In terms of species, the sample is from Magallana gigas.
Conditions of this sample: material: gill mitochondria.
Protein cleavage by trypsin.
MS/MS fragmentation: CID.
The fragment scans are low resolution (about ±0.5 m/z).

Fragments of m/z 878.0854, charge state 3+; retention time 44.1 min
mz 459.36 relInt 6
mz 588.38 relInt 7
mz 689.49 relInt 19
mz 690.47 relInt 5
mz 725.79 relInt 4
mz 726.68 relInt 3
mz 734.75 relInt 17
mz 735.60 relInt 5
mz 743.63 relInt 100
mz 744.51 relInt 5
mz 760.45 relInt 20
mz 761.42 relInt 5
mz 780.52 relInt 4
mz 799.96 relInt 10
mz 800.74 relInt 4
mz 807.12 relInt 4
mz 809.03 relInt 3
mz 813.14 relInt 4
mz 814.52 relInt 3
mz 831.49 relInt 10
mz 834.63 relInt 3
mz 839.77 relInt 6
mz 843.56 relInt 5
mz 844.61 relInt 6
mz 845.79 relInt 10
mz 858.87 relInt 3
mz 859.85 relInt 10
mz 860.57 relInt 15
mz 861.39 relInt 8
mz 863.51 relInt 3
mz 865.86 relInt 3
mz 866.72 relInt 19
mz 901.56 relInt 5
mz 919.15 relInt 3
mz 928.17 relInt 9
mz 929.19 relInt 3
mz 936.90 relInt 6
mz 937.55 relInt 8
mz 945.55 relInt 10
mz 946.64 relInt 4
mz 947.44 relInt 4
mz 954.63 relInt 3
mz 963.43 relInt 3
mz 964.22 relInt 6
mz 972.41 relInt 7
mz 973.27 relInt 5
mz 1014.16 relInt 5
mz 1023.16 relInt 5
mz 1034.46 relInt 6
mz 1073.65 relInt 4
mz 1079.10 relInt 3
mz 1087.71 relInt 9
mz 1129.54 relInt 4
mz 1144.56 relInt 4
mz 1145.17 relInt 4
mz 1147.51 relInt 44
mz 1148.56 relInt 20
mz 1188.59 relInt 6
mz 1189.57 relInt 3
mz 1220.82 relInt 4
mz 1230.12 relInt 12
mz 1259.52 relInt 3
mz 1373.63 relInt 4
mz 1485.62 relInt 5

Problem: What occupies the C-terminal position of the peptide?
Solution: Arginine, R.

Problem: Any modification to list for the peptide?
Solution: No reportable modification.

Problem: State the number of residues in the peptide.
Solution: Residues: 25.

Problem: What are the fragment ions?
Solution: 459.36 -> y4, 588.38 -> y5, 689.49 -> y6, 760.45 -> y7, 831.49 -> y8, 945.55 -> y9, 1073.65 -> y10, 1188.59 -> y11, 743.63 -> y14++, 799.96 -> y15++, 860.57 -> b8, 947.44 -> b9, 1034.46 -> b10, 1147.51 -> b11, 1373.63 -> b13, 780.52 -> b15++, 844.61 -> b16++, 901.56 -> b17++, 936.90 -> b18++, 972.41 -> b19++, 1023.16 -> b20++, 1087.71 -> b21++, 1144.56 -> b22++, 928.17 -> b18-H2O++, 690.47 -> y6 13C, 761.42 -> y7 13C, 861.39 -> b8 13C, 946.64 -> y9 13C, 1148.56 -> b11 13C, 1189.57 -> y11 13C

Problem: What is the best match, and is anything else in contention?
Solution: SKATEDDISSLPEADQNAATENGIR, 99%

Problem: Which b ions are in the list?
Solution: b8, b9, b10, b11, b13, b15, b16, b17, b18, b19, b20, b21 and b22.

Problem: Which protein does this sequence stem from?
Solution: Translocating chain-associated membrane protein (A0A8W8NPU0), residues 341 to 365.